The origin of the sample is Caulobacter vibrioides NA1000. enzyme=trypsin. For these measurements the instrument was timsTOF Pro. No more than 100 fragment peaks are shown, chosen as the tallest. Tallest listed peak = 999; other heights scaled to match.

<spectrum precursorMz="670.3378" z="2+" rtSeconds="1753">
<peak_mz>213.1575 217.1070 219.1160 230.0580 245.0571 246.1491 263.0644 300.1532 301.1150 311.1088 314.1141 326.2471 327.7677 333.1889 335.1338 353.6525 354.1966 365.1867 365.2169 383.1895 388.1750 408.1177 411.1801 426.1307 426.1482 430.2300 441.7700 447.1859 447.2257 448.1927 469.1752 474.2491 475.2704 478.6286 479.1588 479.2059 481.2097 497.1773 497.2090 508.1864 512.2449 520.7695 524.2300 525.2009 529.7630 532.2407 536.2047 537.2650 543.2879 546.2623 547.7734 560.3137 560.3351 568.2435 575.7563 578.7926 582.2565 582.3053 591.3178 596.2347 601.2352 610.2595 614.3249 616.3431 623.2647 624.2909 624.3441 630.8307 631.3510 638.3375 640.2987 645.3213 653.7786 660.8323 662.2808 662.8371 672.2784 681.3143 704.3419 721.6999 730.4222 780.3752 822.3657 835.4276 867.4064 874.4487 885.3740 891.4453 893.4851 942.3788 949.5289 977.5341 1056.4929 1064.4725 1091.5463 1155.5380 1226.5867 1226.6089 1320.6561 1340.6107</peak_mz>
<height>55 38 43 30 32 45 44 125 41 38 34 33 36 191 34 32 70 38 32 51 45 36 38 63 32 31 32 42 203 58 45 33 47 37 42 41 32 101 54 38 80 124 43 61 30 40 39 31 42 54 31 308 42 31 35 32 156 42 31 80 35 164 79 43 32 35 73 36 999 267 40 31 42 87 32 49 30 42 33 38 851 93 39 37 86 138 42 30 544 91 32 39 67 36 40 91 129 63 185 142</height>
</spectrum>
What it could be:
#1 IADM[+15.9949]YVALNSAR 0.99
PTMs: oxidation on M4; Theoretical neutral mass: 1338.6602 Da; Error: +0.6 ppm; Cleavages seen: 9 of 11; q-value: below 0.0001; Order taken from the database: S10-R12
Ions assigned:
* 300.1532 = b3
* 311.1088 = int(M[+15.9949]Y)
* 333.1889 = y3
* 426.1307 = int(DM[+15.9949]Y)
* 447.1859 = b4
* 447.2257 = y4
* 481.2097 = int(M[+15.9949]YVA)
* 512.2449 = y9-NH3++
* 520.7695 = y9++
* 525.2009 = int(DM[+15.9949]YV)
* 543.2879 = y5-NH3
* 560.3137 = y5
* 582.2565 = a5
* 610.2595 = b5
* 614.3249 = y6-NH3
* 631.3510 = y6
* 638.3375 = p-CH4SO++
* 645.3213 = b6-CH4SO
* 730.4222 = y7
* 780.3752 = b7
* 893.4851 = y8
* 1091.5463 = y10-CH4SO
* 1155.5380 = y10
* 1226.5867 = y11